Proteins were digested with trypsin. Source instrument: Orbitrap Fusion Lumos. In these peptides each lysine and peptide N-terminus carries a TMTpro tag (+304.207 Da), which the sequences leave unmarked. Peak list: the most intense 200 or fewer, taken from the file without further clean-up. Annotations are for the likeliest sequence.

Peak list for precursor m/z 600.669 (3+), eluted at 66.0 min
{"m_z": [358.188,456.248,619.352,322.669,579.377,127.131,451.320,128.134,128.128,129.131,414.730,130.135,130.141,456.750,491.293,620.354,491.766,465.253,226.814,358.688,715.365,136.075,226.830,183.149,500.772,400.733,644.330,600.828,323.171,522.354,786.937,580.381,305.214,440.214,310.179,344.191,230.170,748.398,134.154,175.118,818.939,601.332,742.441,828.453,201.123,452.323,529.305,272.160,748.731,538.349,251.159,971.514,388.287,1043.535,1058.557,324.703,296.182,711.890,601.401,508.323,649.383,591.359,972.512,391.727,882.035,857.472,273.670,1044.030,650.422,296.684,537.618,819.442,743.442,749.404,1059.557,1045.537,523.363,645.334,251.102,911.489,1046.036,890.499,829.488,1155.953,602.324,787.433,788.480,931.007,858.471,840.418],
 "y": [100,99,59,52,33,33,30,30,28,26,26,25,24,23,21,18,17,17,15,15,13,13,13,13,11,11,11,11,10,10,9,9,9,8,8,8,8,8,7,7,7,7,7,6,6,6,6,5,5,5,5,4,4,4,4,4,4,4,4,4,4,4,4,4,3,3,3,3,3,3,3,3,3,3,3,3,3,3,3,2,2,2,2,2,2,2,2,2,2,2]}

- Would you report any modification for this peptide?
  No modification to report.

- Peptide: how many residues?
  The peptide is 10 residues long.

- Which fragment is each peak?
  y1 (451.320), y2 (522.354), y3 (579.377), y4 (742.441), y5 (857.472), y6 (971.514), b1 (491.293), b2 (619.352), b4 (829.488), b6 (1058.557), b2-NH3 (602.324), a2 (591.359), int. PIND (440.214), Imm-Y (136.075), intact tag (305.214), reporter (127.131), reporter (128.128), reporter (128.134), reporter (129.131), reporter (130.135), reporter (130.141), reporter (134.154), y1 M+1 (452.323), y3 M+1 (580.381), b2 M+1 (620.354), y4 M+1 (743.442), y5 M+1 (858.471), y6 M+1 (972.512), b6 M+1 (1059.557)

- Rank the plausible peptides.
  1. WQPINDYGAK, firm